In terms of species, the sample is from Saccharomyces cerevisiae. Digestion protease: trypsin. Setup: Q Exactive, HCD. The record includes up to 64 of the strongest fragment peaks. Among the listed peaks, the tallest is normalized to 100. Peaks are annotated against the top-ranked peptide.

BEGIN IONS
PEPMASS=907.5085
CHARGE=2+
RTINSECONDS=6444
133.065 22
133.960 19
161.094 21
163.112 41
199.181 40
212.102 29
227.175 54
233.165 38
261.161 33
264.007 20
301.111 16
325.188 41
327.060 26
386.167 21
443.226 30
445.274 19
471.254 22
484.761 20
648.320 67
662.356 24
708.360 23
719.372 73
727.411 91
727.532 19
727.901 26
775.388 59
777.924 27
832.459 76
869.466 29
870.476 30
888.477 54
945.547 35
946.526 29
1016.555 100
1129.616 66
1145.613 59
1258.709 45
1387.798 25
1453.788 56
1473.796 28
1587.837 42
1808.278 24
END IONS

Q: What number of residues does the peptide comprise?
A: It contains 16 residues.

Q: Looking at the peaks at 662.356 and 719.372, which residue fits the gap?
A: Gap of 57.016 observed, consistent with residue mass 57.021 for glycine (G).

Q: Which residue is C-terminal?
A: K = lysine.

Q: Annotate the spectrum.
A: 662.356 = y5, 719.372 = y6, 832.459 = y7, 945.547 = y8, 1145.613 = y10, 1258.709 = y11, 1473.796 = y13, 1587.837 = y14, 227.175 = b2, 869.466 = b8, 199.181 = a2, 443.226 = internal INSQ, 870.476 = b8 M+1

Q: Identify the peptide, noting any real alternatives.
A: IINSQLEAILGSEWIK
Confidence: 0.99

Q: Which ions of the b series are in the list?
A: b2 and b8.

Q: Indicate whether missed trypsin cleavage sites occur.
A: Count: 0.

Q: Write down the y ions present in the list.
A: y5, y6, y7, y8, y10, y11, y13 and y14.

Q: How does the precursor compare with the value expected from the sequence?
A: Since the calculated m/z is 907.5066, the error works out to +2.1 ppm.